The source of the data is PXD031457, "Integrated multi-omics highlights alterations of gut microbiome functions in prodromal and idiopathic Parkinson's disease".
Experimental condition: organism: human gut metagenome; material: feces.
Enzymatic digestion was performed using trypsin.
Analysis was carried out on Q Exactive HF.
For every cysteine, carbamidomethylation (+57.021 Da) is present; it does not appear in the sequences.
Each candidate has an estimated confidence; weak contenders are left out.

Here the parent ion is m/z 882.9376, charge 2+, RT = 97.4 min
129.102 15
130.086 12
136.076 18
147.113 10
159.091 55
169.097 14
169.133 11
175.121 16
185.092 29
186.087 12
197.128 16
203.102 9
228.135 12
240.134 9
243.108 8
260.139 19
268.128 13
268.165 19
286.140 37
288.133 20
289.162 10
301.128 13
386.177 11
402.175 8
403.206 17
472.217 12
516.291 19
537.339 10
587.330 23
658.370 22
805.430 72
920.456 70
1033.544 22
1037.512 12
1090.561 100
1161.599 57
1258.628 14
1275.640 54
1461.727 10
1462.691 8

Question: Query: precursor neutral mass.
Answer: M = (m/z − 1.00728) × 2 = 1763.861 Da.

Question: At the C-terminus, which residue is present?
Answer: Arginine, R.

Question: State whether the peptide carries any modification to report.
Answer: No.

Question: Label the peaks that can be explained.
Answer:
* 175.121 = y1
* 289.162 = y2
* 403.206 = y3
* 516.291 = y4
* 587.330 = y5
* 658.370 = y6
* 805.430 = y7
* 920.456 = y8
* 1033.544 = y9
* 1090.561 = y10
* 1161.599 = y11
* 1275.640 = y12
* 1461.727 = y13
* 203.102 = b2
* 386.177 = y3-NH3
* 1258.628 = y12-NH3
* 185.092 = b2-H2O
* 286.140 = b3-H2O
* 472.217 = b4-H2O
* 186.087 = internal NA
* 228.135 = internal LN
* 243.108 = internal NAG
* 260.139 = internal TW-CO
* 288.133 = internal TW
* 301.128 = internal WN
* 402.175 = internal TWN
* 159.091 = imm W

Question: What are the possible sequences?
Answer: TTTWNAGIDFAALNNR (0.99)

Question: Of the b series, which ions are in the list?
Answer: b2.

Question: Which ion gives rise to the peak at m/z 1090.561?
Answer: The ion at m/z 1090.561 is y10, corresponding to the last 10 residues (GIDFAALNNR), charge 1+.

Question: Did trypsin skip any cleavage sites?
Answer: Missed cleavages: none.